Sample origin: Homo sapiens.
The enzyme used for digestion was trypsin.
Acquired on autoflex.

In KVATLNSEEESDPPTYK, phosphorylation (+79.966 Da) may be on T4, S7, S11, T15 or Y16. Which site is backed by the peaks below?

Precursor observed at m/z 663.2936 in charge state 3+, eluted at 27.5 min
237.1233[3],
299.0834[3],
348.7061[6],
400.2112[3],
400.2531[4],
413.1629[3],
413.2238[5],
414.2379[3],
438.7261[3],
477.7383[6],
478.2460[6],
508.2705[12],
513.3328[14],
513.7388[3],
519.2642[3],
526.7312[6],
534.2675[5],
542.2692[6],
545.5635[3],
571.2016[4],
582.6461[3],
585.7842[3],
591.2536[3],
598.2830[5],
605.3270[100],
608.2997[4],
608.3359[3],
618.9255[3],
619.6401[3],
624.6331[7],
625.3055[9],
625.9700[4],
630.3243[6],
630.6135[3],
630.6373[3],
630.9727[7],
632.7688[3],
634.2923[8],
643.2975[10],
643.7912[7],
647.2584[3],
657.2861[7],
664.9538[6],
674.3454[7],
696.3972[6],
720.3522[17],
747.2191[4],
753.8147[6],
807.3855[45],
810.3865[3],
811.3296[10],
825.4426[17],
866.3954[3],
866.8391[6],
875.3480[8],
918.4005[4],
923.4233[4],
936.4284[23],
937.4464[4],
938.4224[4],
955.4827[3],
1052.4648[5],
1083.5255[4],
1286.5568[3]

The position is S7, as in KVATLNS(ph)EEESDPPTYK. The modification must be on S7, not on T4, to fit b4 at 400.2531 and b5 at 513.3328. b9^2 at 526.7312, y7 at 807.3855 and y8 at 936.4284 can be matched with the modification on S7, but not with it on S11. A modification at S7 accounts for y5 at 605.3270, y7 at 807.3855 and y8 at 936.4284, whereas one at T15 does not.

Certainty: near certain, 99%
Peak assignments: {"y4": 508.2705, "y5": 605.3270, "y6": 720.3522, "y7": 807.3855, "y8": 936.4284, "b4": 400.2531, "b5": 513.3328, "b8": 923.4233, "b9": 1052.4648, "b9^2": 526.7312, "b10^2": 591.2536, "y8-18": 918.4005, "b7-98": 696.3972, "b7-98^2": 348.7061, "b8-98": 825.4426, "b8-98^2": 413.2238, "b9-98^2": 477.7383, "b10-98": 1083.5255, "b10-98^2": 542.2692, "b11-98^2": 585.7842, "b12-98^2": 643.2975, "prec-98^3": 630.6373, "prec-18^3": 657.2861}